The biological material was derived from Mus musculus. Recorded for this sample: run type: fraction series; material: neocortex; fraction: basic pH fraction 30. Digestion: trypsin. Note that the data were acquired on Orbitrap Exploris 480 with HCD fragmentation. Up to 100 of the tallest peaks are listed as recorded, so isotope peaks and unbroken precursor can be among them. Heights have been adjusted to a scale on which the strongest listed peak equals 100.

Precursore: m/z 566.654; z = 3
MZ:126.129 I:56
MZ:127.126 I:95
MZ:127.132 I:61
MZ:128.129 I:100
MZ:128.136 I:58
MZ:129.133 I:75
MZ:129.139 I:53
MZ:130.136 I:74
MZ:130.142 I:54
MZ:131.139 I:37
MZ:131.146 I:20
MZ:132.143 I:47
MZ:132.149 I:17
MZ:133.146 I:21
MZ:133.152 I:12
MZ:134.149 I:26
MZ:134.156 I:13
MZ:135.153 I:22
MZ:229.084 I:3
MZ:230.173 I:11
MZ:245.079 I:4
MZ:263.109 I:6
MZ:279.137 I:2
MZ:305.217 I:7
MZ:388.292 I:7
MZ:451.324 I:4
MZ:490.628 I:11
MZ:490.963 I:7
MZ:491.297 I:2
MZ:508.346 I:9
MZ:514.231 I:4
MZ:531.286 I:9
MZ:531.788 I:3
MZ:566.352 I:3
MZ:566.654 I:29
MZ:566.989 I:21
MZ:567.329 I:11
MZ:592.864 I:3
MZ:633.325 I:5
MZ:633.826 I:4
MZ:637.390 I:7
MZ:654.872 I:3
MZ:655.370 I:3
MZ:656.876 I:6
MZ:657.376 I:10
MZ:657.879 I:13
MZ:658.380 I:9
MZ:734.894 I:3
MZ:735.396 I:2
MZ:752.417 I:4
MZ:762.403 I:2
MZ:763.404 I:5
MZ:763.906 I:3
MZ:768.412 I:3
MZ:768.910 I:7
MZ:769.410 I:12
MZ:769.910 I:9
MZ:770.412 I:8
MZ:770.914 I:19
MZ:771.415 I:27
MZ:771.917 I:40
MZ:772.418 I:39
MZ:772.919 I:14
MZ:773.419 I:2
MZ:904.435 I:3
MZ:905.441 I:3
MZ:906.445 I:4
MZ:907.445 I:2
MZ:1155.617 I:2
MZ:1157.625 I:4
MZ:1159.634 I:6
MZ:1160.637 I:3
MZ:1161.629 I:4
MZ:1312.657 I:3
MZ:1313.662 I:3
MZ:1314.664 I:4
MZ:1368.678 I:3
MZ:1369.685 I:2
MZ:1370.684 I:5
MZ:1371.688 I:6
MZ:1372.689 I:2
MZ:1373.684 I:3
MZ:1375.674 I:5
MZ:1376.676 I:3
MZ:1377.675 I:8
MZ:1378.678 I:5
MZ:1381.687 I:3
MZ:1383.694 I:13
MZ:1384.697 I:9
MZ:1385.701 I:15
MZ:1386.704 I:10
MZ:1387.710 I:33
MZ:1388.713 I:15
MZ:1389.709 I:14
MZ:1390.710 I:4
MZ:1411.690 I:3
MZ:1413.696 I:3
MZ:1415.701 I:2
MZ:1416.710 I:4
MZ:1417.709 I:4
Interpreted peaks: 451.324 [y1 +K(tmtpro)], 508.346 [y2 +G], 637.390 [y3 +E], 752.417 [y4 +D], 592.864 [y5 2+ +K(tmtpro)], 490.628 [y7 3+ +ER], 229.084 [b2 +(ac)-AD], 514.231 [b4 +ER], 531.286 [b6 2+ +K(tmtpro)D], 566.654 [parent 3+], 305.217 [whole tag], 126.129 [reporter ion], 127.126 [reporter ion], 127.132 [reporter ion], 128.129 [reporter ion], 128.136 [reporter ion], 129.133 [reporter ion], 129.139 [reporter ion], 130.136 [reporter ion], 130.142 [reporter ion], 131.139 [reporter ion], 131.146 [reporter ion], 132.143 [reporter ion], 132.149 [reporter ion], 133.146 [reporter ion], 133.152 [reporter ion], 134.149 [reporter ion], 134.156 [reporter ion], 135.153 [reporter ion], 490.963 [y7 3+ isotope], 491.297 [y7 3+ 2nd isotope], 531.788 [b6 2+ isotope], 566.989 [parent 3+ isotope], 567.329 [parent 3+ 2nd isotope]
Likeliest peptide: (ac)-ADERK(tmtpro)DEGK(tmtpro) - 90%
Chemical formula: C59[13C]14H122N16[15N]4O25; Share of listed intensity explained: 66%; Backbone bonds with an ion: 6 of 8; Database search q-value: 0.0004; Source protein: Microtubule-associated protein 2 (Map2, P20357); Species: Mus musculus